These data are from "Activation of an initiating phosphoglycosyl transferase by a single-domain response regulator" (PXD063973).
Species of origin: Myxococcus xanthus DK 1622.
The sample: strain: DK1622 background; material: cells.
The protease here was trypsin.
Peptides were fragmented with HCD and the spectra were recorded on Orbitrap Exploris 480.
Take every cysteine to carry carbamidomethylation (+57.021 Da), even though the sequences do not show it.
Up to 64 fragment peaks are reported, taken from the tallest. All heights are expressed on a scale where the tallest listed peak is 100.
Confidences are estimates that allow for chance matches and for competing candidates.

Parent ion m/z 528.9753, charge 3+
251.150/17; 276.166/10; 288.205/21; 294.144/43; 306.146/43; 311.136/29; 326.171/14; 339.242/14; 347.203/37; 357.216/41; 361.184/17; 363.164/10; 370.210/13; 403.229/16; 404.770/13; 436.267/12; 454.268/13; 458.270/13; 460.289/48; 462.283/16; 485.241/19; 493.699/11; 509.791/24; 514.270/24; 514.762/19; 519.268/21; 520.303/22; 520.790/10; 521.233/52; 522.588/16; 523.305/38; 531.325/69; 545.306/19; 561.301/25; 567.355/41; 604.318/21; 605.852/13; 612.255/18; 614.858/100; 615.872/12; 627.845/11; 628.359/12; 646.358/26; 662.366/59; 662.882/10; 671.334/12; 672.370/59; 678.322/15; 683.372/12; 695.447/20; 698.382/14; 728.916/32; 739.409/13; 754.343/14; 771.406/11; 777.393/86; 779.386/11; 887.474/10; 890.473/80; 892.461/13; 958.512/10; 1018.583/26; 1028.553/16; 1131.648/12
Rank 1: KIDPLKLDMALATR [99%]
Monoisotopic mass: 1583.9069 Da; Share of listed intensity explained: 54%; Cleavages seen: 12 of 13; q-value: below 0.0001; Source protein: Type II/IV secretion system protein (MXAN_2658, Q1D8Z6); Location: 111-124; Species: Myxococcus xanthus; Precursor neutral mass: 1583.904 Da; Residues whose order the peaks leave open: T13-R14
Ions assigned: 276.17 is y2+ | 347.20 is y3+ | 460.29 is y4+ | 531.33 is y5+ | 662.37 is y6+ | 777.39 is y7+ | 890.47 is y8+ | 1018.58 is y9+ | 509.79 is y9++ | 1131.65 is y10+ | 614.86 is y11++ | 672.37 is y12++ | 728.92 is y13++ | 357.22 is b3+ | 454.27 is b4+ | 567.36 is b5+ | 695.45 is b6+ | 404.77 is b7++ | 462.28 is b8++ | 605.85 is y11-H2O++ | 523.31 is p-NH3+++ | 326.17 is IDP internal | 339.24 is PLK internal